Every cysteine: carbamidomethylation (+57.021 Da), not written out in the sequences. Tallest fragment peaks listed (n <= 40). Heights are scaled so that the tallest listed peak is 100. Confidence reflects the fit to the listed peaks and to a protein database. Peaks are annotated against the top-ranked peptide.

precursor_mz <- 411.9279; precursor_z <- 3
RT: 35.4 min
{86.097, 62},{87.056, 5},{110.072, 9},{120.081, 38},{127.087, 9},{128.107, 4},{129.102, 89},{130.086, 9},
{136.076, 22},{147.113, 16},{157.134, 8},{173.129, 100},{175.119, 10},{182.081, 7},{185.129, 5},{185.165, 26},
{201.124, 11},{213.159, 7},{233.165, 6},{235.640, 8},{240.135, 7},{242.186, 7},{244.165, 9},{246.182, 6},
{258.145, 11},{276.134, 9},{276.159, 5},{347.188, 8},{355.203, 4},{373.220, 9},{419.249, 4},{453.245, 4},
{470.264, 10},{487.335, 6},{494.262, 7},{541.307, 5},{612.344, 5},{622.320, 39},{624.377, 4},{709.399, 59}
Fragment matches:
y1 +R 175.12
y3 +PT 373.22
y4++ +P 235.64
y5 +A 541.31
y6 +A 612.34
y7 +P 709.40
y7++ 355.20
y8++ +K 419.25
b2 +VL 213.16
y4-NH3 453.25
a2 185.17
int PAA 240.14
Imm-L/I 86.10
Top candidate: VLALKPAAPPTR
Posterior probability: 0.99
Other candidates: n/a
Mods: none
Formula: C57H100N16O14
Precursor error: +1.1 ppm
Intensity explained: 32%
Bonds covered: 8 of 11
From protein: Chorein N-terminal domain-containing protein (DPMN_029313, A0A9D4LYH3)
Species: Dreissena polymorpha
Order not shown by the fragments: V1-L2, A3-L4, P10-T11

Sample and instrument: Material from Dreissena polymorpha was analysed. Peptides were generated by digestion with trypsin. MS used: Q Exactive.